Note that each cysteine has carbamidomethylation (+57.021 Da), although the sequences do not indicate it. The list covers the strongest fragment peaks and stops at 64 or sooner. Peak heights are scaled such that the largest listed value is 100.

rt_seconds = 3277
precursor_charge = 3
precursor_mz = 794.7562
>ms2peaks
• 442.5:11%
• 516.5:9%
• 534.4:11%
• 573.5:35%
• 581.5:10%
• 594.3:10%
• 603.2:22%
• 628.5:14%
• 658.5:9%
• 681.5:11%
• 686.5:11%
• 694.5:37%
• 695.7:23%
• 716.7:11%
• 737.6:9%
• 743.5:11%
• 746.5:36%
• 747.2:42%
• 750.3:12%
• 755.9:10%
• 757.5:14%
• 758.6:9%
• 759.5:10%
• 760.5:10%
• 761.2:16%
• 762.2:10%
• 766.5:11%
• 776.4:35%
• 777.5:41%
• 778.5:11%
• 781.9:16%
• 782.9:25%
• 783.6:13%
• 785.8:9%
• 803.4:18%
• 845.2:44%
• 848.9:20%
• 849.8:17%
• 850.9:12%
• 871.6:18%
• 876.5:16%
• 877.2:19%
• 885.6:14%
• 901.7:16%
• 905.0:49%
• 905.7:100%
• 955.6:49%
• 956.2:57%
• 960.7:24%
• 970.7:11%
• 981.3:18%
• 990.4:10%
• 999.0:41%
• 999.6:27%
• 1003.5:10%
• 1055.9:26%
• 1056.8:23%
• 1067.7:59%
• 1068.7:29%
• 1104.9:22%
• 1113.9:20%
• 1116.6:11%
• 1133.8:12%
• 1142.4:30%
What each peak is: 905.7 b17^2; 1067.7 y10; 905.0 y16^2; 955.6 y17^2; 999.0 y18^2; 746.5 y13^2; 573.5 y5; 1142.4 y21^2; 1068.7 y10 isotope; 603.2 y11^2 or a7; 1113.9 y20^2; 871.6 y8; 876.5 y15^2; 970.7 y9; 658.5 b12^2
Rank 1: VGDNSTGFITWHPVGLQTILAR
How sure: 98%
Backbone bonds with an ion: 11 of 21; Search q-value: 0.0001; Source protein: Calcineurin-like phosphoesterase domain-containing protein (CHLRE_03g152900v5, A0A2K3DVT9); Position in protein: 331-352; Species: Chlamydomonas reinhardtii; Neutral mass: 2381.247 Da

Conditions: Sample: Chlamydomonas reinhardtii. Conditions of this sample: run type: fraction series; material: whole cells; fraction: 50. Digestion protease: trypsin. Method used for fragmentation: CID. Fragment masses are of low resolution, good to about 0.5 m/z.